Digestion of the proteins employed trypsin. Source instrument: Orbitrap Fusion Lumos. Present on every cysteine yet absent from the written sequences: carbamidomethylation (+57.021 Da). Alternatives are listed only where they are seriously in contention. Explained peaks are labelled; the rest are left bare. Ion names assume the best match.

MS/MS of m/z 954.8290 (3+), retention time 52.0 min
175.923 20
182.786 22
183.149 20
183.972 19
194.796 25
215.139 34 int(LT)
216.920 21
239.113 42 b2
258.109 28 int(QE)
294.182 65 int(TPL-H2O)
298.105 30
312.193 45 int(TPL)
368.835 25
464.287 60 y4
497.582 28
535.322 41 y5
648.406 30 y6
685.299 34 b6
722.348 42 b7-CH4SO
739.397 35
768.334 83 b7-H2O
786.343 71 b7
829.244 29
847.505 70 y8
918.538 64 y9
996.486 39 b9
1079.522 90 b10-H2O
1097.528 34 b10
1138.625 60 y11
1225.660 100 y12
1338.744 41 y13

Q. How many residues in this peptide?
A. Its length is 27 residues.

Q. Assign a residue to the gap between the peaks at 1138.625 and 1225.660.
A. Here the gap is 87.035, a match for serine (S) with its residue mass of 87.032.

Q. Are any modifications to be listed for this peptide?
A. Yes: oxidation on M4.

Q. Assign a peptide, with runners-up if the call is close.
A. THLM(ox)DATPLTLGQEISGYAAQLAFGLK
Confidence in the match: 0.99